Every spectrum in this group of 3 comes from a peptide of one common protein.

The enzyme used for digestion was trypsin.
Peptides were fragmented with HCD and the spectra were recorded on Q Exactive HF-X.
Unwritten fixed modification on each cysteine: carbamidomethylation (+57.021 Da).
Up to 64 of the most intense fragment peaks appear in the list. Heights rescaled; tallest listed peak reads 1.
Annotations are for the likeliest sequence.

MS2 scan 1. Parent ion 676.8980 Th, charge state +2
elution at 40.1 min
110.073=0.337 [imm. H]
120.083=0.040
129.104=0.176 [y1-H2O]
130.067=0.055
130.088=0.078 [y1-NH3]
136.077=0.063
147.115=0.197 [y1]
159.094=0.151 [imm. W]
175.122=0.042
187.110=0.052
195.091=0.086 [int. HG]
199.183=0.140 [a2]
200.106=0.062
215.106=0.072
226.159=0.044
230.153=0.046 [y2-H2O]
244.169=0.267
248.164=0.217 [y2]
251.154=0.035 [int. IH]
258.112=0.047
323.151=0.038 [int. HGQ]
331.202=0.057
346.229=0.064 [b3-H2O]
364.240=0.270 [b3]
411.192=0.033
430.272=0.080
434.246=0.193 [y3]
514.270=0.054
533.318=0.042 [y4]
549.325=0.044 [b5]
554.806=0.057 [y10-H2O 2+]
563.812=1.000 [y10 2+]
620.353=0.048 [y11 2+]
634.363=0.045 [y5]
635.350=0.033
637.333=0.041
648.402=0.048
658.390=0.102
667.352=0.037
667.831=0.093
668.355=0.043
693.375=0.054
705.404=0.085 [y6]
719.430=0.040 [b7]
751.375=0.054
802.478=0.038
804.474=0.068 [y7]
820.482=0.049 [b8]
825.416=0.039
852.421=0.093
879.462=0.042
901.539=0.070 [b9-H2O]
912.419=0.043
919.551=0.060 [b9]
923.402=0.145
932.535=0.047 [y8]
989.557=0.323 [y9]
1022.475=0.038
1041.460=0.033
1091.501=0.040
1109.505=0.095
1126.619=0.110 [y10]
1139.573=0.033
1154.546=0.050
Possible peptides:
* LIHGQVATVWTK	very high, 99%
Likely also present: ERLDYMDVSPK (2+, m/z 676.84): y2 244.169, y3 331.202, y4 430.272, b4 514.270, b7 923.402, b8 1022.475, b9 1109.505

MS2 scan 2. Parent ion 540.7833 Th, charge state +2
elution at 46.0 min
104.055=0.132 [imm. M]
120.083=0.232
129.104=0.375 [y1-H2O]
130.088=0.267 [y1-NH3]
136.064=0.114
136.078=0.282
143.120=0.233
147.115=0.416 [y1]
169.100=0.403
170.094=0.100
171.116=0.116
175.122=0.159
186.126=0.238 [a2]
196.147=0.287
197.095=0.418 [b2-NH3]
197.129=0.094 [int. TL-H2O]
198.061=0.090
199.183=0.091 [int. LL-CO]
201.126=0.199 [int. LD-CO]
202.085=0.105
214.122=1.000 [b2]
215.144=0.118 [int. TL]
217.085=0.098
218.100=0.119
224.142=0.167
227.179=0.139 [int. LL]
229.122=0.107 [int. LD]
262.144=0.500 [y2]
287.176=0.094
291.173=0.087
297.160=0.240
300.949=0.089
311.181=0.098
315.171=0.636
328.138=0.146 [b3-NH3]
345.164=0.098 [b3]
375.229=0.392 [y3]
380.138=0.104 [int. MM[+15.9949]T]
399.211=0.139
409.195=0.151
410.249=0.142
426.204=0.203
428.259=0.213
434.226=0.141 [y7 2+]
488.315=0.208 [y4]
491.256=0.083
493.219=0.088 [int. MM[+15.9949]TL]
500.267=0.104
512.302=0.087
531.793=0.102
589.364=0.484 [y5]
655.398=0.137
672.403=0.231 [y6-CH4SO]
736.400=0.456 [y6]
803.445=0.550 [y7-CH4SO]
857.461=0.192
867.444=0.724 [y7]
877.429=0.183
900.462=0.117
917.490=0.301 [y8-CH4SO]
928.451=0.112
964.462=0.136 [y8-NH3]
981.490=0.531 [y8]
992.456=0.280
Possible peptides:
* VNMM[+15.9949]TLLDK	very high, 99%

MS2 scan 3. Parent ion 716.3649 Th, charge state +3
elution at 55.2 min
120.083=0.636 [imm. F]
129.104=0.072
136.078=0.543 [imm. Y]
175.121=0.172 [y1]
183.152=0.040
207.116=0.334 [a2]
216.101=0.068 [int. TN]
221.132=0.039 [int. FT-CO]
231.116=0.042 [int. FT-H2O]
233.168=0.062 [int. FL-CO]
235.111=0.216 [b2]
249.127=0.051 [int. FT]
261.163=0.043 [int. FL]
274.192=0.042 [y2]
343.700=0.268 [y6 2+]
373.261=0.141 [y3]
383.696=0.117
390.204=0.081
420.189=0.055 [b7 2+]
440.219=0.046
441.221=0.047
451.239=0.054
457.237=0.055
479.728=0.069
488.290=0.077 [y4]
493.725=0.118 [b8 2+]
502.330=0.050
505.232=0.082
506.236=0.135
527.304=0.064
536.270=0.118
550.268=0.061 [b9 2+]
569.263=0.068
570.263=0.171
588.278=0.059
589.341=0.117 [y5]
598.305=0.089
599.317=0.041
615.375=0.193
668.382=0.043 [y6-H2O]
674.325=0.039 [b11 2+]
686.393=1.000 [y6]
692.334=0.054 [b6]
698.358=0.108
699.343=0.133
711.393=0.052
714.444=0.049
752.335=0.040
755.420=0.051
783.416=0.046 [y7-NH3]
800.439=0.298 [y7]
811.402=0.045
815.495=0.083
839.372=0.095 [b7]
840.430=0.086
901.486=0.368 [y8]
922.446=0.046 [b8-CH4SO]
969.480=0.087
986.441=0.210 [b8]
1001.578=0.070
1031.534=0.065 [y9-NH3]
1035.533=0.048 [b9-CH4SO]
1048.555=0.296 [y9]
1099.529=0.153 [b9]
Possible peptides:
* YADDKVM[+15.9949]FLFTNPTDVVR	very high, 99%
Likely also present: EGFQEEIFFER (2+, m/z 715.84): y3 451.239, y4 598.305, y5 711.393, y7 969.480

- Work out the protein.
  Fructose-specific PTS enzymes: IIB component (levE, A0A2X0QLZ7, Brochothrix thermosphacta).

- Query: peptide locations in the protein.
  LIHGQVATVWTK (12-23), YADDKVMFLFTNPTDVVR (74-91), VNMMTLLDK (151-159).

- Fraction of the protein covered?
  That is 39 of 161 residues, so 24%.